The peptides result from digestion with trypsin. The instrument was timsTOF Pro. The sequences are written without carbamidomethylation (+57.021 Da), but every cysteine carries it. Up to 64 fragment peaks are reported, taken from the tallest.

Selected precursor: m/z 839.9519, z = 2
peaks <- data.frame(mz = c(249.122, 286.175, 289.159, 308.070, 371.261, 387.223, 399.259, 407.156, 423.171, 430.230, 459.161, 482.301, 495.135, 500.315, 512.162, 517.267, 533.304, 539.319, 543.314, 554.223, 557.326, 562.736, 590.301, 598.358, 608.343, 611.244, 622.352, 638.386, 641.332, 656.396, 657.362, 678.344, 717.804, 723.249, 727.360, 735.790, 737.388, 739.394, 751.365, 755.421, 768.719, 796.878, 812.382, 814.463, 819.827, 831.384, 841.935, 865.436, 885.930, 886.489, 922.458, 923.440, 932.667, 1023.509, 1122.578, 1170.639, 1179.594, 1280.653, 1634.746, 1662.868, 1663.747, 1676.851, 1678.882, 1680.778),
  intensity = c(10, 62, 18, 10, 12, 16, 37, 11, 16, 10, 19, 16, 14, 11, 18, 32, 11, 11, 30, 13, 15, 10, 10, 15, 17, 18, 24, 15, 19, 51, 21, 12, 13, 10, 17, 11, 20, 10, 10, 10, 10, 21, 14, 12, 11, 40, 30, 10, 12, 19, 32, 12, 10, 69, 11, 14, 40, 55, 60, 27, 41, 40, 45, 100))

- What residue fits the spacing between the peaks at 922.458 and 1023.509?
  With a residue mass of 101.048, threonine (T) matches the gap of 101.051.

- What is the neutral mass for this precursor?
  It is 1677.889 Da, since (m/z − 1.00728) × 2 gives that value.

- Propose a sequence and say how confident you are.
  TALITGVTGQDGAYLAK 99%

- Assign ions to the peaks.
  1023.509 [y10], 286.175 [b3], 1280.653 [y13], 656.396 [b7], 1179.594 [y12], 399.259 [b4], 922.458 [y9], 622.352 [y6], 482.301 [b5-H2O], 638.386 [b7-H2O], 557.326 [b6], 814.463 [b9], 371.261 [a4], 407.156 [DGAY internal], 539.319 [b6-H2O], 1122.578 [y11], 865.436 [y8], 590.301 [y12^2]

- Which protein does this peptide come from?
  GDP-mannose 4,6-dehydratase (gmd, O85352), residues 4 to 20 (other genes whose proteins hold it: 1).

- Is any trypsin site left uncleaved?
  No site was missed.